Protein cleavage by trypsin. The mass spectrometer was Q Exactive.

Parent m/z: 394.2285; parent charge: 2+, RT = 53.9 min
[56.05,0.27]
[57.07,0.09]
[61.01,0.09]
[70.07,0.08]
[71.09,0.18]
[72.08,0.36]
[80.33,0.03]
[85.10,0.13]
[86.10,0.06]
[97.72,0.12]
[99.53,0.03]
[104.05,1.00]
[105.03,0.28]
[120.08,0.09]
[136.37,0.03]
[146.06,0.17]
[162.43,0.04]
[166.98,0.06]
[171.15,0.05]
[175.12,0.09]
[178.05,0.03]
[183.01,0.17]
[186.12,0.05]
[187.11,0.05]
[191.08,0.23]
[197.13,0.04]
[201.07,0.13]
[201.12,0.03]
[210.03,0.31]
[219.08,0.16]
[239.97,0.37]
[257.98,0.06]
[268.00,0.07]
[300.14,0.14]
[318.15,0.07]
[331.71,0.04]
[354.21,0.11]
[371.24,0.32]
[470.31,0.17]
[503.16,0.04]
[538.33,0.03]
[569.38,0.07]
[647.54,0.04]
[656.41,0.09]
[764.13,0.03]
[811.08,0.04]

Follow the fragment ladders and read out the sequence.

For precursor m/z 394.2285 and charge 2+: neutral mass 786.442 Da.

From the C-terminus, the y series, with water plus one proton (19.018) as its origin:
y1 175.12: +156.10 = R
y3 371.24: +196.12 = possibly P + V
y4 470.31: +99.07 = V
y5 569.38: +99.07 = V
y6 656.41: +87.03 = S
The last y ion falls 131.04 short of MH+, which corresponds to M

b series, N-terminal residue first, counted from a proton (1.007):
b2 219.08: +218.07 = possibly A + M(+15.99), or M + S
b3 318.15: +99.07 = V

Reading, N- to C-terminus: MSVV{196.12}R (unresolved stretches are given as masses).

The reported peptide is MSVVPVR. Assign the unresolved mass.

Gap 196.12 -> PV (196.121)
The whole peptide comes to 786.442 Da, against 786.442 measured.

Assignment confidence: 99%
Fragment ions: y1 at 175.12, y3 at 371.24, y4 at 470.31, y5 at 569.38, y6 at 656.41, b2 at 219.08, b3 at 318.15, y3-NH3 at 354.21, b2-H2O at 201.07, b3-H2O at 300.14, a2 at 191.08, int SV at 187.11, int VP at 197.13, imm. P at 70.07, imm. V at 72.08, imm. M at 104.05